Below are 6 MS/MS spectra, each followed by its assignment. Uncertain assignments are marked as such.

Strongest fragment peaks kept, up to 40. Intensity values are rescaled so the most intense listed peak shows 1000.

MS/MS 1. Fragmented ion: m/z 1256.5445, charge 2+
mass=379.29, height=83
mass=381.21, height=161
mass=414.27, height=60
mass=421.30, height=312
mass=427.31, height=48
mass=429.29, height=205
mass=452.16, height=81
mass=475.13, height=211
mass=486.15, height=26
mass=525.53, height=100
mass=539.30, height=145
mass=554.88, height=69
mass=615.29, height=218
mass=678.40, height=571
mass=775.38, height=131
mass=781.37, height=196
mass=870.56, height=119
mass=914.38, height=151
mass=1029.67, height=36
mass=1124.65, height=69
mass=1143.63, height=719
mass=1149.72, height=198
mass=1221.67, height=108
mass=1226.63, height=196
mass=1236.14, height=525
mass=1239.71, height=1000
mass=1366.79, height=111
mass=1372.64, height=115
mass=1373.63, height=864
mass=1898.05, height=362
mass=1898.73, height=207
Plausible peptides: unidentified

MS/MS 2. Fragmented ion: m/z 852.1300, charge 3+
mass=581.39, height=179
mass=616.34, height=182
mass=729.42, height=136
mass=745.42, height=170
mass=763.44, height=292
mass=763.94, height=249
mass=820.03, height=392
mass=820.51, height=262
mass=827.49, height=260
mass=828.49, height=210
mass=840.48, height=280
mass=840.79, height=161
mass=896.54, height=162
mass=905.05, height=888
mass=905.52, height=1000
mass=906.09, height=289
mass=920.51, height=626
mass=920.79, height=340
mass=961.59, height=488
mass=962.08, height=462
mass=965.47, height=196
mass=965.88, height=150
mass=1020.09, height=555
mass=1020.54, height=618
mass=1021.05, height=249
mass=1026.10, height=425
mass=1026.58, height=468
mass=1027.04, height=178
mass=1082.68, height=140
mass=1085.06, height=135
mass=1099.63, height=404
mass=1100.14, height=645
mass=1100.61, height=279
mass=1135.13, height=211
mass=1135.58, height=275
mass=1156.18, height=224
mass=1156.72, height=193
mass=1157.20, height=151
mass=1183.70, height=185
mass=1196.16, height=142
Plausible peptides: {"LPSSPPVVSTVTTPYLLGDEVQVR": "40%"}
Fragment assignments:
745.42,y6
763.94,b15^2
820.51,b16^2
896.54,b18-H2O^2
905.52,b18^2
965.47,b10

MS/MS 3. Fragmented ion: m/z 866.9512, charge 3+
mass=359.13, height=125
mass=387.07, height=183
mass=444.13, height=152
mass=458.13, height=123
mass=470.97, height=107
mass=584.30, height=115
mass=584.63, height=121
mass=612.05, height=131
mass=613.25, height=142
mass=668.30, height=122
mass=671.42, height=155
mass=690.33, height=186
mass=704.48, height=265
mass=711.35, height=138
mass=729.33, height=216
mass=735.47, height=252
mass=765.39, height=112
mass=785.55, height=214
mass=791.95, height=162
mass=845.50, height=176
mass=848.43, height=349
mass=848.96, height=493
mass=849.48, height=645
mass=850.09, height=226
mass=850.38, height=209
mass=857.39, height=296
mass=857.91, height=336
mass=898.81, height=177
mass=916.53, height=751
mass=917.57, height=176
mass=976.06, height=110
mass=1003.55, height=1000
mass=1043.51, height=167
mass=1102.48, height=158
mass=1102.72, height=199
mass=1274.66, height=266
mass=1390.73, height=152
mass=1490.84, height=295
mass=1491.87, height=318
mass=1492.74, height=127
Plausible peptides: no reliable match

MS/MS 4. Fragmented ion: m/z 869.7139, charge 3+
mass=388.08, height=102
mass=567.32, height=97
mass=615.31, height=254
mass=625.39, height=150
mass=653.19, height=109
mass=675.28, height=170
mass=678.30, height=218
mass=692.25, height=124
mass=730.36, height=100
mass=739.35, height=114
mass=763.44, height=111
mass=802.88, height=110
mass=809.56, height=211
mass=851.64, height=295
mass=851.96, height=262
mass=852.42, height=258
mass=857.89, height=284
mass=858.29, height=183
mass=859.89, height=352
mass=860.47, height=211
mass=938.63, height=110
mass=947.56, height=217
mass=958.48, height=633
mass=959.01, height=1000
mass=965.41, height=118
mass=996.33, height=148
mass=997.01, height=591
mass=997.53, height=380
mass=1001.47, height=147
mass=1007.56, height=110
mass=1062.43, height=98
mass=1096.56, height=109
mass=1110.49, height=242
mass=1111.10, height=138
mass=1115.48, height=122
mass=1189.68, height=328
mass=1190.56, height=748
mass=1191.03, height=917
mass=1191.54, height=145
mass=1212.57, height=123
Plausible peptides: no confident match

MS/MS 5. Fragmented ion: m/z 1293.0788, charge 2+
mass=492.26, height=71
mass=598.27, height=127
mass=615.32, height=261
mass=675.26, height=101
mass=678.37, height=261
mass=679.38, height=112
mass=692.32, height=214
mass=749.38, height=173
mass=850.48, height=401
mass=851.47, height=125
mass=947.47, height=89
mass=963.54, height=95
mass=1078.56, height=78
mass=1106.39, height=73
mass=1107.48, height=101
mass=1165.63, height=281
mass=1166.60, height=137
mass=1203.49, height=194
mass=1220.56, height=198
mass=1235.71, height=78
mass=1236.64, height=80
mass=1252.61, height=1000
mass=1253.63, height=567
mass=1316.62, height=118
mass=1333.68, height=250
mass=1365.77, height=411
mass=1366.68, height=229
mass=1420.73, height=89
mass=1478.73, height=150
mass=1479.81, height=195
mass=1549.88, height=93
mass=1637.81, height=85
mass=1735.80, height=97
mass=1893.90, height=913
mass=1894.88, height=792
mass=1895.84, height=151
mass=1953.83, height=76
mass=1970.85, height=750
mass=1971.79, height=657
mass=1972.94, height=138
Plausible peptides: none found

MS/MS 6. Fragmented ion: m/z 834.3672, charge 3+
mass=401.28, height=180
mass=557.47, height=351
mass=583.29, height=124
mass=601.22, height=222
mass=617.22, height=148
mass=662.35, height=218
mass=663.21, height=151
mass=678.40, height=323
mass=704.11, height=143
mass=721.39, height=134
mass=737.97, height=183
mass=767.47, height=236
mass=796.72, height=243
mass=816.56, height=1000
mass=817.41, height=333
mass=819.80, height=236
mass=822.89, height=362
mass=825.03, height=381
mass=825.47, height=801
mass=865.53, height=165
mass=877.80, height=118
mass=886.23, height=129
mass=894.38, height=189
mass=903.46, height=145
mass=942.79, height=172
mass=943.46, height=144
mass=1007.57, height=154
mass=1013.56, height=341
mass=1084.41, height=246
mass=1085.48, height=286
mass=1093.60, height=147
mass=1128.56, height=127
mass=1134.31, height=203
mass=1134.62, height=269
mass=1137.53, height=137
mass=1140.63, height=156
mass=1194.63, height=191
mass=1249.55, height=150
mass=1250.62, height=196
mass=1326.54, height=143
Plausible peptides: no reliable match

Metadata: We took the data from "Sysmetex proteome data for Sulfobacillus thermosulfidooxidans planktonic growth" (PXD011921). Part of a biomining project studying planktonic and biofilm cells of acidophilic bacteria during bioleaching of chalcopyrite, with single and mixed species cultures and different inoculation orders. This dataset covers the proteome of planktonic Sulfobacillus thermosulfidooxidans cells. Acetone-precipitated cell pellets dissolved in urea/thiourea, reduced (DTT), alkylated (iodoacetamide), digested with Lys-C then trypsin, STAGE tips; nanoACQUITY UPLC HSS T3 column, 180 min gradient, LTQ Orbitrap Elite positive mode, CID ion trap MS/MS. Conditions of this sample: organism: Sulfobacillus thermosulfidooxidans; strain: DSM 9293; genome: GCF_900176145.1; material: planktonic cells. Proteolysis: trypsin. The mass spectrometer was LTQ Orbitrap Elite. Fragment masses are of low resolution, good to about 0.5 m/z.